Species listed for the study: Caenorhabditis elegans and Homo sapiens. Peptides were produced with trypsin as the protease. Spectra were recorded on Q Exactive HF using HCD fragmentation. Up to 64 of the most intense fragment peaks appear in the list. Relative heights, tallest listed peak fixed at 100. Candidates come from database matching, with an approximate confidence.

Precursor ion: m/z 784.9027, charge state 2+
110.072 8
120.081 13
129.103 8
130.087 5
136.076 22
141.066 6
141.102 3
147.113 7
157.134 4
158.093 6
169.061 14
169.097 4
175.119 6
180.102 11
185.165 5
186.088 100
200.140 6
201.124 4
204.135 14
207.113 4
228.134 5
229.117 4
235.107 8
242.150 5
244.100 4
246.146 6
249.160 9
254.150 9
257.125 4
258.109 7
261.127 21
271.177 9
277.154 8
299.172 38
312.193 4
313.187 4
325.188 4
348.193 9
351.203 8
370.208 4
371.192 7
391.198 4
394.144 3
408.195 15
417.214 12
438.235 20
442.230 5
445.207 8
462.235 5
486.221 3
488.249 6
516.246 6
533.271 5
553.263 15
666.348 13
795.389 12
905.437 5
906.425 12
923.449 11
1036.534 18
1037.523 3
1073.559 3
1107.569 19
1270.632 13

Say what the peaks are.
120.08 is Imm-F; 129.10 is y1-H2O; 130.09 is y1-NH3; 136.08 is Imm-Y; 147.11 is y1; 158.09 is a2; 169.06 is b2-NH3; 186.09 is b2; 200.14 is internal NL-CO; 201.12 is internal LD-CO; 204.14 is y2; 207.11 is internal YA-CO; 228.13 is internal NL; 229.12 is internal LD; 235.11 is internal YA; 242.15 is internal IQ; 249.16 is internal LY-CO; 258.11 is internal QE; 271.18 is a3; 277.15 is internal LY; 299.17 is b3; 313.19 is internal AIQ; 348.19 is internal LYA; 351.20 is y3; 371.19 is internal IQE; 391.20 is internal NLY; 438.24 is y4; 442.23 is internal AIQE; 445.21 is b4-NH3; 462.24 is b4; 486.22 is internal QELD; 516.25 is b5-NH3; 533.27 is b5; 553.26 is y5; 666.35 is y6; 795.39 is y7; 905.44 is y8-H2O; 906.43 is y8-NH3; 923.45 is y8; 1036.53 is y9; 1107.57 is y10; 1270.63 is y11

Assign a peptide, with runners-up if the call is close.
ANLYAIQELDSFGK, very strong, 99%

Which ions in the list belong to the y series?
y1, y2, y3, y4, y5, y6, y7, y8, y9, y10 and y11.